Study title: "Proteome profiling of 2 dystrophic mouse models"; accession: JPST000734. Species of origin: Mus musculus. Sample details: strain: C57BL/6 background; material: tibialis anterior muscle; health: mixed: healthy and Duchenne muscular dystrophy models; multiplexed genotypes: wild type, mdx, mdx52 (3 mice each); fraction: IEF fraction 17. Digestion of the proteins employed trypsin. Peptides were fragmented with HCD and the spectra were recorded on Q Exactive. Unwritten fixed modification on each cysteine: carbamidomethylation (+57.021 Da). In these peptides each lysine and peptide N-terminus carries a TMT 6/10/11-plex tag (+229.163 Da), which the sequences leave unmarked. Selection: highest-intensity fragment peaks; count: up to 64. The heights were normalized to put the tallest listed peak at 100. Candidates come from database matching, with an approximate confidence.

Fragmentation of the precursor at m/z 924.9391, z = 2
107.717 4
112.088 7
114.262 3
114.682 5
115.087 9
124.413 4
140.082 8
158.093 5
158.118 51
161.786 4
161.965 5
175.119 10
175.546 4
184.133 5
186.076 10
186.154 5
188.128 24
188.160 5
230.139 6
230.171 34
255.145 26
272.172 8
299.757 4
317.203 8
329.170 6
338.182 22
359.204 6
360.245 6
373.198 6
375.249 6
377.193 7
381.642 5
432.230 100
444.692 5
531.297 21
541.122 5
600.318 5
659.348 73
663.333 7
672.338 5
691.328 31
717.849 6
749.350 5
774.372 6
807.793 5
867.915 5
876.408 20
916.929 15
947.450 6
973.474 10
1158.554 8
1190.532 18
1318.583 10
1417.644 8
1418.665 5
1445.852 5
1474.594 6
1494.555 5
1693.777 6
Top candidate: SDVCGQAQDATQSPR [very high, 99%]
Elemental formula: C70[13C]4H122N23[15N]O29S; Theoretical neutral mass: 1847.8635 Da; Precursor mass error: +0.1 ppm; Matched intensity: 59%; Bonds covered: 11 of 14; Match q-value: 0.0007; Observed mass: 1847.864 Da
Identified fragments:
107.717 4 ?
112.088 7 R-17 immonium
114.262 3 ?
114.682 5 ?
115.087 9 ?
124.413 4 ?
140.082 8 ?
158.093 5 y1-17
158.118 51 ?
161.786 4 ?
161.965 5 ?
175.119 10 y1
175.546 4 ?
184.133 5 ?
186.076 10 ?
186.154 5 ?
188.128 24 ?
188.160 5 ?
230.139 6 ?
230.171 34 tag ion
255.145 26 y2-17
272.172 8 y2
299.757 4 ?
317.203 8 b1
329.170 6 ?
338.182 22 ?
359.204 6 y3
360.245 6 ?
373.198 6 ?
375.249 6 ?
377.193 7 ?
381.642 5 ?
432.230 100 b2
444.692 5 ?
531.297 21 b3
541.122 5 ?
600.318 5 ?
659.348 73 y6
663.333 7 a4
672.338 5 ?
691.328 31 b4
717.849 6 ?
749.350 5 ?
774.372 6 y7
807.793 5 ?
867.915 5 ?
876.408 20 b6
916.929 15 ?
947.450 6 b7
973.474 10 y9
1158.554 8 y11
1190.532 18 b9
1318.583 10 y12
1417.644 8 y13
1418.665 5 ?
1445.852 5 ?
1474.594 6 ?
1494.555 5 ?
1693.777 6 ?